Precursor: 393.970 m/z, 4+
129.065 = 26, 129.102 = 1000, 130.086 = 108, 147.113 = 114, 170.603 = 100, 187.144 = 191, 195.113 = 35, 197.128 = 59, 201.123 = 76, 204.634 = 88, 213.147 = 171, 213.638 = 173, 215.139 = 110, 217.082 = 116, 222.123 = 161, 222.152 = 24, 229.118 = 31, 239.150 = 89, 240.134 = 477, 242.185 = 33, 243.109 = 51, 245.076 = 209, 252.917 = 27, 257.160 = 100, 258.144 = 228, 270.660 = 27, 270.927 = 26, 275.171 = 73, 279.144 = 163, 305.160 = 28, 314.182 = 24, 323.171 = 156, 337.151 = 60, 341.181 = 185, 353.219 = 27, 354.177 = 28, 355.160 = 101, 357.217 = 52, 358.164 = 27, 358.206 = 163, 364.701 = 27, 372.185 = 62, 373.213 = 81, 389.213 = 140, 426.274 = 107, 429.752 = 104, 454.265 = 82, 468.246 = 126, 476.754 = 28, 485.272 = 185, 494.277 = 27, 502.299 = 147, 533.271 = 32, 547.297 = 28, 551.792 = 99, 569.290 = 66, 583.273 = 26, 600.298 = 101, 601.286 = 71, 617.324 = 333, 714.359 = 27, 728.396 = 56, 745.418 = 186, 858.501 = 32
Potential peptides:
#1 QKTIDELKDLNQK	99%
PTMs: none
Formula: C67H117N19O24
Monoisotopic mass: 1571.8519 Da
Bonds covered: 11 of 12
Protein: Kinesin heavy chain isoform 5A (KIF5A, Q12840)
Residues: 725-737
Matched peaks:
ion	m/z
y1	147.11
y2	275.17
y3	389.21
y3++	195.11
y4	502.30
y5	617.32
y6	745.42
y6++	373.21
y7	858.50
y7++	429.75
y8++	494.28
y9++	551.79
b2	257.16
b3	358.21
y1-H2O	129.10
y1-NH3	130.09
y2-NH3	258.14
y3-NH3	372.19
y4-NH3	485.27
y5-NH3	600.30
y6-NH3	728.40
y6-NH3++	364.70
b2-H2O	239.15
b2-NH3	240.13
b3-NH3	341.18
b3-H2O++	170.60
b4-NH3	454.27
b5-NH3	569.29
int. TI-CO	187.14
int. TI-H2O	197.13
int. ID-CO	201.12
int. TI	215.14
int. DE-CO	217.08
int. ID	229.12
int. LK	242.19
int. NQ	243.11
int. DE	245.08

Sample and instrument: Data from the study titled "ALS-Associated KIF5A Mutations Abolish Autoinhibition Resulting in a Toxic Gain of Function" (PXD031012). The sample was obtained from Homo sapiens. Anti-V5 immunoprecipitation from transfected SK-N-AS lysates, soft elution, short SDS-PAGE, in-gel trypsin digestion; nanoAcquity C18 nanoLC, 90 min gradient, Q Exactive positive ESI, top-10 DDA with HCD. The sample: strain: SK-N-AS; material: cell lysate; genotype: V5-KIF5A wild type; treatment: anti-V5 immunoprecipitation; time: 24 h after transfection; extract: V5 immunoprecipitate eluate; method: nanoLC C18, positive mode, DDA, Q Exactive. The digest was prepared with trypsin.